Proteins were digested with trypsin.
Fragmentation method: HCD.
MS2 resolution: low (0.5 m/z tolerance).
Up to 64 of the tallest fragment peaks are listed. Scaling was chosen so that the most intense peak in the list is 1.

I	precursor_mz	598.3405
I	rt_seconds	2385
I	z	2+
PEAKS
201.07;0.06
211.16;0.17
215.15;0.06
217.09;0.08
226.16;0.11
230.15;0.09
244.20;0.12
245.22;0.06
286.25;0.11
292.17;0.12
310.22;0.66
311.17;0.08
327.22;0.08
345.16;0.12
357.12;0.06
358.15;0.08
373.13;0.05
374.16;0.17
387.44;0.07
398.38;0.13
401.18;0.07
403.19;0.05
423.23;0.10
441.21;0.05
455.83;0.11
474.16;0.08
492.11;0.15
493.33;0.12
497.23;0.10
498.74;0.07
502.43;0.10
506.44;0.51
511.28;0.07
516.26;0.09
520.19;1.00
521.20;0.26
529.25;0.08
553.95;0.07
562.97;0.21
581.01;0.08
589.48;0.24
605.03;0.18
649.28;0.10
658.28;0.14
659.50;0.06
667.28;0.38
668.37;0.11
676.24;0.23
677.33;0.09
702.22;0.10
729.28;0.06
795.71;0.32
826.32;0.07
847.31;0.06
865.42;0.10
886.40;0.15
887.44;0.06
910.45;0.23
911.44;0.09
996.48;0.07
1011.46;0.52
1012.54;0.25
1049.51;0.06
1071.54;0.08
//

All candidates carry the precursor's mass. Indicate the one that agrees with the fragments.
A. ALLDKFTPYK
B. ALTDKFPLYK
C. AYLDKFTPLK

Choice B (ALTDKFPLYK). The matched b and y ions number 7 for A, 18 for B and 4 for C.

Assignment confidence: 0.99
Fragment assignments:
310.22 y2
423.23 y3
520.19 y4
667.28 y5
398.38 y6^2
910.45 y7
455.83 y7^2
1011.46 y8
506.44 y8^2
562.97 y9^2
401.18 b4
529.25 b5
676.24 b6
886.40 b8
1049.51 b9
292.17 y2-H2O
649.28 y5-H2O
511.28 b5-H2O
658.28 b6-H2O
373.13 a4
589.48 parent-H2O^2
521.20 y4 isotope
668.37 y5 isotope
677.33 b6 isotope
887.44 b8 isotope
911.44 y7 isotope
1012.54 y8 isotope